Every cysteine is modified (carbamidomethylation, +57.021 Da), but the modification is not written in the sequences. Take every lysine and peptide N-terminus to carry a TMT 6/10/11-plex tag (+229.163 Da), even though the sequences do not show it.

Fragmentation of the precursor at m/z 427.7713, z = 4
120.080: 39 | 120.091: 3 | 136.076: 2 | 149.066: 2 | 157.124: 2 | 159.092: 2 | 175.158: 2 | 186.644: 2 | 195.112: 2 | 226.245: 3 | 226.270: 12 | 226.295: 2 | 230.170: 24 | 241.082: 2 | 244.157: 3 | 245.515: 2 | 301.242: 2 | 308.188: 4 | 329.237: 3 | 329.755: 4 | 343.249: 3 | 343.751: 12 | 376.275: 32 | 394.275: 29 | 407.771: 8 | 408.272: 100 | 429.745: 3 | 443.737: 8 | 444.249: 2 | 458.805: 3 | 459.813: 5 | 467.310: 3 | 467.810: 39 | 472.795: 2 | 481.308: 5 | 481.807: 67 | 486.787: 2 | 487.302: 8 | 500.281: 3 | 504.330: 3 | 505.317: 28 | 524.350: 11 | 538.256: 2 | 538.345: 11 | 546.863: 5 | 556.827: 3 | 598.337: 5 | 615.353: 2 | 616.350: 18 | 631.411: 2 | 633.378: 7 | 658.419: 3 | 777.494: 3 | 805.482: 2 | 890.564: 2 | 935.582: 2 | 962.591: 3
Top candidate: VKEFLQEK (confident)
Mods: only the fixed ones; Mass error: +1.3 ppm; Bonds covered: 7 of 7; Measured neutral mass: 1707.056 Da
Annotation:
120.080	imm(F)
230.170	intact tag
244.157	y2-H2O^2
301.242	a1
308.188	y3-H2O^2
329.237	b1
343.751	b2^2
376.275	y1
408.272	b3^2
481.807	b4^2
487.302	y2-H2O
505.317	y2
538.345	b5^2
616.350	y3-NH3
633.378	y3

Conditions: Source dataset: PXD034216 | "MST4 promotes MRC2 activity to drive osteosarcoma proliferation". The material is from Homo sapiens. The sample: strain: SaOS-2; material: osteosarcoma cells; tmt mix: MST4 overexpression and empty vector control, three replicates each. Enzyme: trypsin. The spectra come from Orbitrap Fusion, and fragmentation was by HCD.